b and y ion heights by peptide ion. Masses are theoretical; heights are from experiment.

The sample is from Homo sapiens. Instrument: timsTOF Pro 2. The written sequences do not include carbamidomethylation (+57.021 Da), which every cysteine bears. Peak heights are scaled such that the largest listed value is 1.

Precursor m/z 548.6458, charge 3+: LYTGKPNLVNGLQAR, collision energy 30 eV
374.215:0.322 <y3+>
544.320:0.786 <y5+>
563.319:0.395 <b5+>
605.357:0.571 <y11++>
633.867:0.669 <y12++>
658.363:0.575 <y6+>
660.372:0.537 <b6+>
684.391:1.000 <y13++>
757.432:0.296 <y7+>
765.923:0.472 <y14++>
774.414:0.537 <b7+>
887.499:0.090 <b8+>
1081.611:0.361 <y10+>

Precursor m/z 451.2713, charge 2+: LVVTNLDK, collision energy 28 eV
213.160:0.316 <b2+>
262.140:0.509 <y2+>
375.224:0.628 <y3+>
489.267:0.784 <y4+>
590.314:0.729 <y5+>
640.403:1.000 <b6+>
689.383:0.601 <y6+>
788.451:0.725 <y7+>

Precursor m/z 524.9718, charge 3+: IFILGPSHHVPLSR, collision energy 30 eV
261.160:0.437 <b2+>
374.244:0.390 <b3+>
472.288:1.000 <y4+>
515.283:0.648 <y9++>
543.794:0.873 <y10++>
571.356:0.546 <y5+>
600.336:0.750 <y11++>
656.878:0.555 <y12++>
708.415:0.403 <y6+>
730.412:0.674 <y13++>
845.474:0.466 <y7+>
865.493:0.475 <b8+>
1029.559:0.220 <y9+>
1086.580:0.313 <y10+>

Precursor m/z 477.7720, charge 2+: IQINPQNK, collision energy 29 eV
242.150:0.769 <b2+>
486.267:0.755 <y4+>
600.310:0.762 <y5+>
713.394:1.000 <y6+>
841.453:0.888 <y7+>

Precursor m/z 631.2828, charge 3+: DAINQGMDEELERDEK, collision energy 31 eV
300.155:0.500 <b3+>
581.765:1.000 <y9++>
647.285:0.356 <y10++>
675.796:0.590 <y11++>
676.326:0.459 <y5+>
739.825:0.524 <y12++>
789.410:0.213 <y6+>
796.846:0.500 <y13++>
853.388:0.623 <y14++>
918.453:0.184 <y7+>
1047.495:0.373 <y8+>
1162.522:0.377 <y9+>

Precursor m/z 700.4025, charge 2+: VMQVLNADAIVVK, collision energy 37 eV
231.116:0.081 <b2+>
345.250:0.485 <y3+>
359.175:0.708 <b3+>
458.243:1.000 <b4+>
458.334:0.292 <y4+>
571.327:0.454 <b5+>
644.398:0.592 <y6+>
685.370:0.304 <b6+>
715.435:0.354 <y7+>
756.407:0.269 <b7+>
829.478:0.619 <y8+>
942.471:0.362 <b9+>
942.562:0.527 <y9+>
1041.630:0.550 <y10+>
1169.689:0.658 <y11+>

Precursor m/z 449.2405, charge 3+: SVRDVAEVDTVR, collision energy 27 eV
375.235:0.853 <y3+>
458.236:1.000 <b4+>
490.262:0.508 <y4+>
557.304:0.785 <b5+>
580.307:0.757 <y10++>
628.341:0.158 <b6+>
718.373:0.164 <y6+>
757.384:0.881 <b7+>

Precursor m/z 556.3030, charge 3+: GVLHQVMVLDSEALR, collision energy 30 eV
359.240:0.288 <y3+>
383.207:0.313 <b7++>
402.217:0.692 <y7++>
407.240:0.229 <b4+>
488.283:0.302 <y4+>
535.299:0.313 <b5+>
575.315:0.342 <y5+>
634.367:0.102 <b6+>
690.342:1.000 <y6+>
690.353:0.263 <b13++>
755.906:0.277 <y13++>
765.408:0.480 <b7+>
803.426:0.503 <y7+>
864.476:0.376 <b8+>
902.494:0.319 <y8+>
977.560:0.285 <b9+>
1033.535:0.359 <y9+>

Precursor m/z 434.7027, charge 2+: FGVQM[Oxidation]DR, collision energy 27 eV
432.224:0.708 <b4+>
437.181:0.372 <y3+>
565.240:1.000 <y4+>
664.308:0.520 <y5+>
721.330:0.870 <y6+>

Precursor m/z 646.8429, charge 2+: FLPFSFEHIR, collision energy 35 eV
358.213:0.331 <b3+>
425.262:0.279 <y3+>
554.305:0.618 <y4+>
701.373:0.506 <y5+>
788.405:1.000 <y6+>
935.473:0.438 <y7+>
1032.526:0.311 <y8+>

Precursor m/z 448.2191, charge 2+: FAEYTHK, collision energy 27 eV
284.172:1.000 <y2+>
385.219:0.809 <y3+>
548.283:0.839 <y4+>
612.266:0.821 <b5+>
677.325:0.352 <y5+>
748.362:0.871 <y6+>